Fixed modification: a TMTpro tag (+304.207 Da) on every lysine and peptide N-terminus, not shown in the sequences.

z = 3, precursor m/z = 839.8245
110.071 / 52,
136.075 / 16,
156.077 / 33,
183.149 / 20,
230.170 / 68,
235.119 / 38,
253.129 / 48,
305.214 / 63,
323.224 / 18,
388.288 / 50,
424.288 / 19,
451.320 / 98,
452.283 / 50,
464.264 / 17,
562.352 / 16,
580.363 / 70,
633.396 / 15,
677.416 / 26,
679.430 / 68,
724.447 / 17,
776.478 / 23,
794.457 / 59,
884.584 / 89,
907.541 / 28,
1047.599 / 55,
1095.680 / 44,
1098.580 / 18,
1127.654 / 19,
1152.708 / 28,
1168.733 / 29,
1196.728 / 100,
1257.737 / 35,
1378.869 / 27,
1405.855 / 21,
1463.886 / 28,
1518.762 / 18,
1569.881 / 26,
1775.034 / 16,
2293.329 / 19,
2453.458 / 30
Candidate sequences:
1) FKPNTPIGM[+15.9949]LDVEK (prob. 99%)
Mods: oxidation on M9; Elemental formula: C96[13C]21H192N20[15N]6O31S; Monoisotopic mass: 2516.4494 Da; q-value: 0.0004; Protein match: Cordon-bleu protein-like 1 (Cobll1, Q3UMF0); Neutral mass: 2516.452 Da; Residues the ladder does not order: P3-N4, P6-G8
Marked peaks: 305.21 whole tag, 424.29 a(1), 451.32 y(1), 452.28 b(1), 562.35 y(2)-H2O, 580.36 y(2), 679.43 y(3), 794.46 y(4), 884.58 b(2), 907.54 y(5), 1047.60 y(7)-CH4SO, 1095.68 b(4), 1168.73 a(5), 1196.73 b(5), 1257.74 y(9)-CH4SO, 1463.89 b(8), 1569.88 y(12)-CH4SO, 1775.03 b(11)-CH4SO

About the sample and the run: In terms of species, the sample is from Mus musculus. The protease here was trypsin. Spectrometer: Orbitrap Fusion Lumos.